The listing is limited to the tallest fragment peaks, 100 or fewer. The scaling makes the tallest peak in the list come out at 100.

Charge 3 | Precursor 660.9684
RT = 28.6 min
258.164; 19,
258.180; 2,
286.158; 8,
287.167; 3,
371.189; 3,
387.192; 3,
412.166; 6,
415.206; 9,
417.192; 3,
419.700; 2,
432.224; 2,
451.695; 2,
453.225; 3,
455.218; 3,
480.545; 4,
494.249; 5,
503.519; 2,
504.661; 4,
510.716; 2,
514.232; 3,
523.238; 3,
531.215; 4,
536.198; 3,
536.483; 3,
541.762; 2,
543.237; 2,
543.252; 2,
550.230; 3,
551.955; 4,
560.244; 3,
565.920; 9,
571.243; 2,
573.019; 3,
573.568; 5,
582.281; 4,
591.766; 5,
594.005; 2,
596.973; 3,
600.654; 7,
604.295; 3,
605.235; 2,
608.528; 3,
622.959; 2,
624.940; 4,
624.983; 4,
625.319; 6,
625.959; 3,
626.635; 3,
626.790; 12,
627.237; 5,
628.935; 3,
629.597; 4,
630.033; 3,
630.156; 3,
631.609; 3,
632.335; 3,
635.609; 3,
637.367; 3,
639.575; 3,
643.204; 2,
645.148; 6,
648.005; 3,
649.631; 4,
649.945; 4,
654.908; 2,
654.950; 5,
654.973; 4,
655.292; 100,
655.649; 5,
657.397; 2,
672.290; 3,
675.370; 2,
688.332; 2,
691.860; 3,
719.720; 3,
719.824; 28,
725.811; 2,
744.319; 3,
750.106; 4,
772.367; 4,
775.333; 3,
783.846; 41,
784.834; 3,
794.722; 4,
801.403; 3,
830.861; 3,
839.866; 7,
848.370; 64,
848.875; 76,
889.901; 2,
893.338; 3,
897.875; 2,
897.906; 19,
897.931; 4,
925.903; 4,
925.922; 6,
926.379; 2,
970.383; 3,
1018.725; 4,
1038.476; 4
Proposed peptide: WVEQEGPEYW[+15.9949]DRNTR - 35%
Peak assignments: 258.164 a2+; 286.158 b2+; 415.206 b3+; 543.252 b4+; 565.920 y13+++; 626.790 y9++; 654.973 precursor-H2O+++; 655.292 y10++; 672.290 b5+; 719.824 y11++; 775.333 y12-NH3++; 783.846 y12++; 839.866 y13-NH3++; 848.370 y13++; 848.875 y13++ isotope; 897.906 y14++

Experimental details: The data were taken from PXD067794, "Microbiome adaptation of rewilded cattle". The sample comes from Bos taurus. The study examines the gut microbiome of a herd of rewilded cattle foraging on forest plants, grasses and seaweeds, using metagenomics, metaproteomics and plant DNA sequencing. Faecal samples from one collection period were analysed by metaproteomics to see which forages are digested and how microbial functions look. Sample conditions: material: feces; setting: rewilded free-ranging herd, forest and coastal foraging; extract: microbial cell protein, in-gel tryptic digest. The proteins underwent trypsin digestion. Measurements were performed with timsTOF Pro as the instrument.